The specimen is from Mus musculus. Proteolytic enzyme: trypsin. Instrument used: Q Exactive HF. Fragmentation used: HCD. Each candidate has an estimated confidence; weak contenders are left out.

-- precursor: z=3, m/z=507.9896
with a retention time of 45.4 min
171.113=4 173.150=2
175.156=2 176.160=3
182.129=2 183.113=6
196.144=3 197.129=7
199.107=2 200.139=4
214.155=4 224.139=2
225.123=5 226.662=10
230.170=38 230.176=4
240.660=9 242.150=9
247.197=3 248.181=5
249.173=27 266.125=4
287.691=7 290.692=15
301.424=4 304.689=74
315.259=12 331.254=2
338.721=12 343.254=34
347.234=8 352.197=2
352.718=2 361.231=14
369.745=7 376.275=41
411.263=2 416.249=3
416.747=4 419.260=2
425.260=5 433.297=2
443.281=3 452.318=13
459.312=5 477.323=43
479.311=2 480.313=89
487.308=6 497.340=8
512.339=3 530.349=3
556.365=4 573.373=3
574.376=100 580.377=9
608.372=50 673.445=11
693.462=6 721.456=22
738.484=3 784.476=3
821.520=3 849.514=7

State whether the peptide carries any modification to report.
Yes, the peptide is modified: a TMT 6/10/11-plex tag on the N-terminus and a TMT 6/10/11-plex tag on K9.

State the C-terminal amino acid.
Lysine, i.e. K.

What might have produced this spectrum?
- [TMT6plex]-LHQLQVPTK[TMT6plex]: 0.99

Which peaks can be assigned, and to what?
* 171.113 = int. PT-CO
* 197.129 = int. VP
* 199.107 = int. PT
* 214.155 = int. QL-CO
* 230.170 = intact tag
* 240.660 = b2++
* 242.150 = int. QL
* 266.125 = int. HQ
* 287.691 = y3++
* 304.689 = b3++
* 315.259 = a1+
* 343.254 = b1+
* 352.718 = b4-NH3++
* 361.231 = b4++
* 376.275 = y1+
* 416.747 = b5-NH3++
* 425.260 = b5++
* 452.318 = a2+
* 459.312 = y2-H2O+
* 477.323 = y2+
* 480.313 = b2+
* 556.365 = y3-H2O+
* 574.376 = y3+
* 580.377 = a3+
* 608.372 = b3+
* 673.445 = y4+
* 693.462 = a4+
* 721.456 = b4+
* 784.476 = y5-NH3+
* 821.520 = a5+
* 849.514 = b5+

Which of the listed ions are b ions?
b1, b2, b3, b4 and b5.